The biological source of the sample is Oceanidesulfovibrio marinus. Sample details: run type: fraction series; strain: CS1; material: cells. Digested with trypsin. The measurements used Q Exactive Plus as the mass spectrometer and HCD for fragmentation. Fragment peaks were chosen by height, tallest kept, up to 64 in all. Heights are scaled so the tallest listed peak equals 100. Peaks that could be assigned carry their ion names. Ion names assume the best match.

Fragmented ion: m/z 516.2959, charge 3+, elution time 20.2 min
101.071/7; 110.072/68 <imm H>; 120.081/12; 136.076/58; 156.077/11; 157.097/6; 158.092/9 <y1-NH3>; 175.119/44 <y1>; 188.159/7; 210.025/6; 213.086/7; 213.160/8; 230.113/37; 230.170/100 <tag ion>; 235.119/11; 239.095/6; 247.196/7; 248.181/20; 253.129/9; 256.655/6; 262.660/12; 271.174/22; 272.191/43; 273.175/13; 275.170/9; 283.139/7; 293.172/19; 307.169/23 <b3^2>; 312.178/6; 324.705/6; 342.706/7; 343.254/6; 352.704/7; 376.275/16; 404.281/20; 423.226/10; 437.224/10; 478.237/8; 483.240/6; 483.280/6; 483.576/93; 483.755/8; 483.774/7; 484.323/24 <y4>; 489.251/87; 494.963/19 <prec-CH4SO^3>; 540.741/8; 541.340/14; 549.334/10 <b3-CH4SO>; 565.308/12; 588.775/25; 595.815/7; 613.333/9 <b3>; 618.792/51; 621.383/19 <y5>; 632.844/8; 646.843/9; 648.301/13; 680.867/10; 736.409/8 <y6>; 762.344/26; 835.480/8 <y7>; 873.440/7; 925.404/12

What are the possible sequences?
(+229.16)-M(+15.99)VHVVDHPLVR
Conf.: 99%

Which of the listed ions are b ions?
b3.